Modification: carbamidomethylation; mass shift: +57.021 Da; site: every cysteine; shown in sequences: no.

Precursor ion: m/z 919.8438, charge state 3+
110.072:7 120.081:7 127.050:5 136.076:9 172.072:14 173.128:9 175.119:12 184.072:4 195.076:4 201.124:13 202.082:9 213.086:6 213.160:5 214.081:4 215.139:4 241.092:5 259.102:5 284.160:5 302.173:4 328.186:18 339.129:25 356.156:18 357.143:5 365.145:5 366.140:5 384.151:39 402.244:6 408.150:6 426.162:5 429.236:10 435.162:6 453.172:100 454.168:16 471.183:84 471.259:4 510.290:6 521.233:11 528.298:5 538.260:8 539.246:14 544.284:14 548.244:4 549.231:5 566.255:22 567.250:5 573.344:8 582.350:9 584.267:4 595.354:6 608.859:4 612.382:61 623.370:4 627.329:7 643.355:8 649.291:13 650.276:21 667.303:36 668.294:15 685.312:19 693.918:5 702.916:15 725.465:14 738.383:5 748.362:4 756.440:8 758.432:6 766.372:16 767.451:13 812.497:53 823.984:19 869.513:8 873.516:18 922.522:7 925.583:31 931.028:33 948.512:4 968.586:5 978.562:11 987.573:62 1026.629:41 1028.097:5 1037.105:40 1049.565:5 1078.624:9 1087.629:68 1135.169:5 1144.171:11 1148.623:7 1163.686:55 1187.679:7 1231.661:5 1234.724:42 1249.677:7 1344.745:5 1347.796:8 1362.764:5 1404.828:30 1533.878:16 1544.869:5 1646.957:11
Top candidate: (-17.03)-QTGNSLTVLDVLEGLAHTISLPINLR (prob. 0.99)
PTMs: cyclisation to pyroglutamate on the N-terminus | Formula: C122H205N33O39 | Bonds covered: 21 of 25 | Source protein: von Willebrand factor A domain-containing protein 8 (Vwa8, Q8CC88) | Protein's organism: Mus musculus | Order not fixed by the main ion series: Q1-T2, G3-N4, P22-I23, N24-L25
Interpreted peaks: imm. H at 110.07 | internal-GN at 172.07 | internal-SL-CO at 173.13 | y1+ at 175.12 | internal-NS-H2O at 184.07 | b2-H2O+ at 195.08 | internal-SL at 201.12 | internal-NS at 202.08 | b2+ at 213.09 | internal-VL at 213.16 | internal-LT at 215.14 | internal-GNS-H2O at 241.09 | internal-GNS at 259.10 | internal-SLT-H2O at 284.16 | internal-SLT at 302.17 | internal-VLD at 328.19 | a4+ at 356.16 | b4-H2O+ at 366.14 | b4+ at 384.15 | y3+ at 402.24 | internal-TVLD at 429.24 | b5-H2O+ at 453.17 | b5+ at 471.18 | b6-H2O+ at 566.26 | y10-H2O++ at 573.34 | y10++ at 582.35 | b6+ at 584.27 | y5-NH3+ at 595.35 | y11-H2O++ at 608.86 | y5+ at 612.38 | b7-H2O+ at 667.30 | b7+ at 685.31 | y13-H2O++ at 693.92 | y13++ at 702.92 | y6+ at 725.47 | y14-H2O++ at 758.43 | b8-H2O+ at 766.37 | y7+ at 812.50 | y15++ at 823.98 | y16++ at 873.52 | y17-NH3++ at 922.52 | y8+ at 925.58 | y17++ at 931.03 | y18-H2O++ at 978.56 | y18++ at 987.57 | y9+ at 1026.63 | y19-H2O++ at 1028.10 | y19++ at 1037.11 | y20-H2O++ at 1078.62 | y20++ at 1087.63 | y21-H2O++ at 1135.17 | y21++ at 1144.17 | y10+ at 1163.69 | y22++ at 1187.68 | y11+ at 1234.72 | y12+ at 1347.80 | y13+ at 1404.83 | y14+ at 1533.88 | y15+ at 1646.96

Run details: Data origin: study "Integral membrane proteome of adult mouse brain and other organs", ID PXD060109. Sample from Mus musculus. Sample conditions: genotype: wild type; material: kidney; extract: integral membrane fraction (carbonate-extracted); time: adult. The digest was prepared with trypsin.